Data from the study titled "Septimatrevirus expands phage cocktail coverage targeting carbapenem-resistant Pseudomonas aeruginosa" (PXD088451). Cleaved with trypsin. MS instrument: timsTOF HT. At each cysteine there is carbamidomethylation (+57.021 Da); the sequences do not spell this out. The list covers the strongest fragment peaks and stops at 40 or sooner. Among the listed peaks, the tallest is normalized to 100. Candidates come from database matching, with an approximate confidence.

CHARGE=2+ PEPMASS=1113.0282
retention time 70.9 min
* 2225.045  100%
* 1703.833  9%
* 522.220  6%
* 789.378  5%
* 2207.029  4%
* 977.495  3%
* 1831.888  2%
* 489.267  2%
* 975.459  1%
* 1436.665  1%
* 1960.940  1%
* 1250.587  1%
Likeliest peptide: YTEQPGIWN[+0.9840]GTPYEVVQDK 0.85
Monoisotopic mass: 2224.0324 Da; Matched intensity: 97%; Cleavages seen: 7 of 18; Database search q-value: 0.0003; Protein: Virion protein (A0A6M4B745); Order not shown by the fragments: Y1-T2, P5-I7, N9-T11, P12-V15, V16-K19
Marked peaks: 489.27 (y4), 522.22 (b4), 789.38 (b7), 975.46 (b8), 977.50 (y8), 1250.59 (y11), 1436.67 (y12), 1703.83 (y15), 1831.89 (y16), 1960.94 (y17), 2225.05 (precursor)